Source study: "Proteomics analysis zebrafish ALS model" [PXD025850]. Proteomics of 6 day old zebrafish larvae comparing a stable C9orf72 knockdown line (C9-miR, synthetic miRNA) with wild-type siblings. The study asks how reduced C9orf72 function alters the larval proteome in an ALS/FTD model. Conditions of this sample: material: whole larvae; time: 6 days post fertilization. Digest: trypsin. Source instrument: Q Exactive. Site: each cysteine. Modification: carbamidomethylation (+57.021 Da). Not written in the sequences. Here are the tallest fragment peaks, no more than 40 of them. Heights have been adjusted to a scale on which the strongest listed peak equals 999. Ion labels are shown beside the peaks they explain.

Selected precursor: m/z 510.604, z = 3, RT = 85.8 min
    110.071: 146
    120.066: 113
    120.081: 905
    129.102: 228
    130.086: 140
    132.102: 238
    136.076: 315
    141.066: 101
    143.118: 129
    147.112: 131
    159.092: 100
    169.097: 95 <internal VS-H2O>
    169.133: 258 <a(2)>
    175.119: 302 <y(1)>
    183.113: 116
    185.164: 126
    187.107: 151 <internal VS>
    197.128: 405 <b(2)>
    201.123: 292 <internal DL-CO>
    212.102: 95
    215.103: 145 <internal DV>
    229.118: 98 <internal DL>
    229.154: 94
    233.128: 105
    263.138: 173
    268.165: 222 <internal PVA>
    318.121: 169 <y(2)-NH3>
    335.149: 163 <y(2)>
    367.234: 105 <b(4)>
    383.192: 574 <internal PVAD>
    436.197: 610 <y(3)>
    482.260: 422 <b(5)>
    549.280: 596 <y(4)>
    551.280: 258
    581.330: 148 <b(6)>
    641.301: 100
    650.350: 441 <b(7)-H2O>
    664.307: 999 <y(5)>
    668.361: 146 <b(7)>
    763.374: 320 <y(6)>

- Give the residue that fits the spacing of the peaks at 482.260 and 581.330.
  With a residue mass of 99.068, valine (V) matches the gap of 99.070.

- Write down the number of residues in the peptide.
  A total of 14 residues.

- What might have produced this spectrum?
    VPVADVSVVDLTCR | 0.98

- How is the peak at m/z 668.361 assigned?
  m/z 668.361 is b(7): the first 7 residues (VPVADVS), charge 1+.